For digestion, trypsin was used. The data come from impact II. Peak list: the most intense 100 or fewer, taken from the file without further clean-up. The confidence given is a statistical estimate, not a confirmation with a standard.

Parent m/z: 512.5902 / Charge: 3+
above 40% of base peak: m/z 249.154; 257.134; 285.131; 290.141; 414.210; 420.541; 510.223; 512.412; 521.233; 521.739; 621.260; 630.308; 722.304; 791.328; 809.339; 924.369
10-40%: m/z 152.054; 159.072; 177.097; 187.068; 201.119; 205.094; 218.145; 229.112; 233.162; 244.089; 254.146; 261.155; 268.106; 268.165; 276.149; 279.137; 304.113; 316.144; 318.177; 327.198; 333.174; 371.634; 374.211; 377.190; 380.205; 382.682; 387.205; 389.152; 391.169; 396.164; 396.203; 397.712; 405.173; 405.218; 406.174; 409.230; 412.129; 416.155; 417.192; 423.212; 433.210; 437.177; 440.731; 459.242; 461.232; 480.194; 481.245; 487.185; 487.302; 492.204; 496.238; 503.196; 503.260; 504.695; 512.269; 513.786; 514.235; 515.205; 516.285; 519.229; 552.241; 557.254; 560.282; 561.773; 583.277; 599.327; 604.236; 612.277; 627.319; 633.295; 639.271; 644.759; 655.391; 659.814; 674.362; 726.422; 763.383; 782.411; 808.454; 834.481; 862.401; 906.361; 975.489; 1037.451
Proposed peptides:
#1 YIHFLTQHYDAK [good]
Mods: none
Formula: C73H102N18O19
Theoretical neutral mass: 1534.7569 Da
Precursor mass error: -5.3 ppm
Intensity explained: 20%
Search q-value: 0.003
Observed mass: 1534.749 Da
Explained peaks: y2-NH3 = 201.119 | y2 = 218.145 | a2 = 249.154 | y3 = 333.174 | b3-H2O = 396.203 | b3 = 414.210 | y10+++ = 420.541 | y4 = 496.238 | y9++ = 561.773 | y10++ = 630.308 | y5 = 633.295 | b10++ = 659.814 | b5 = 674.362 | y7 = 862.401 | y8 = 975.489